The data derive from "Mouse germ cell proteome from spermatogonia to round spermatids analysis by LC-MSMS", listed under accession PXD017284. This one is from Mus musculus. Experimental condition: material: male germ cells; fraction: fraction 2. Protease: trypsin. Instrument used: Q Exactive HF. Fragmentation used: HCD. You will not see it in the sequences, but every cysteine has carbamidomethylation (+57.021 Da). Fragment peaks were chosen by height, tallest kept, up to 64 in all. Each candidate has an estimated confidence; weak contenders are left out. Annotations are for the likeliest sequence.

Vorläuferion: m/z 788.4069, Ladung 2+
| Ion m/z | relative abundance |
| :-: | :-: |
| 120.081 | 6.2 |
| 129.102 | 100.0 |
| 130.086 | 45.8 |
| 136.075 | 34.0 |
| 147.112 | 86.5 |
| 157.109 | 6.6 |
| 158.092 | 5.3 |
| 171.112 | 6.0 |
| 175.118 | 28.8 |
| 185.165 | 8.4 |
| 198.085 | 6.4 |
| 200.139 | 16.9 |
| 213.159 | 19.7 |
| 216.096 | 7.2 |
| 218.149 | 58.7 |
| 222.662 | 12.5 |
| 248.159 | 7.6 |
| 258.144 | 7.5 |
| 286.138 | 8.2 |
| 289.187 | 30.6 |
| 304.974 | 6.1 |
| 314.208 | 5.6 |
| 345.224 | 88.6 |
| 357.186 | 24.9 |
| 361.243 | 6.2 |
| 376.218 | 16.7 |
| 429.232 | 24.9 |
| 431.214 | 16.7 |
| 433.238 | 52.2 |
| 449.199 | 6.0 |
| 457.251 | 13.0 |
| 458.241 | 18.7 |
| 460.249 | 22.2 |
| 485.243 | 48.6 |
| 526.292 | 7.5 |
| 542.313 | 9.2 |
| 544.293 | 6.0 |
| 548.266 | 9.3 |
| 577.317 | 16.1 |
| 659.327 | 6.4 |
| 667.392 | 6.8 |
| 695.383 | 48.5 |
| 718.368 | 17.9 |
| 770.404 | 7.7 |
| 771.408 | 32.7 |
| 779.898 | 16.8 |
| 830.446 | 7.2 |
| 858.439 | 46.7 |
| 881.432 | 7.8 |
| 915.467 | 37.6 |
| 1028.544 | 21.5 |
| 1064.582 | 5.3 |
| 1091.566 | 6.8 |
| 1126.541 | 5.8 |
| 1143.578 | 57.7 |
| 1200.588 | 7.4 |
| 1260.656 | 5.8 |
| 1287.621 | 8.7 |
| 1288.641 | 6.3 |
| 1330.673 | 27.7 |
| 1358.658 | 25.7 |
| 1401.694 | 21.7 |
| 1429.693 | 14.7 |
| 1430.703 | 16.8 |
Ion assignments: 147.112 [y1] | 218.149 [y2] | 289.187 [y3] | 376.218 [y4] | 433.238 [y5] | 548.266 [y6] | 718.368 [y8] | 881.432 [y9] | 1091.566 [y11] | 357.186 [b3] | 485.243 [b4] | 695.383 [b6] | 858.439 [b7] | 915.467 [b8] | 458.241 [b8++] | 1028.544 [b9] | 1143.578 [b10] | 1200.588 [b11] | 1287.621 [b12] | 1358.658 [b13] | 1429.693 [b14] | 129.102 [y1-H2O] | 130.086 [y1-NH3] | 200.139 [y2-H2O] | 1330.673 [y13-H2O] | 1401.694 [y14-H2O] | 1126.541 [b10-NH3] | 457.251 [a4] | 830.446 [a7] | 779.898 [prec-NH3++] | 171.112 [internal-GL] | 198.085 [internal-GSA-H2O] | 216.096 [internal-GSA] | 286.138 [internal-GLD] | 449.199 [internal-YGLD] | 136.075 [immonium Y] | 1430.703 [b14 13C]
Peptide: RAEQPLYGLDGSAAK (confidence 0.99)
Modifications: none
Elemental formula: C68H110N20O23
Theoretical neutral mass: 1574.8053 Da
Explained intensity: 72%
Bond coverage: 11 of 14
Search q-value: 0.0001
Taxon: Mus musculus
Stretches of unproven order: R1-E3, P5-L6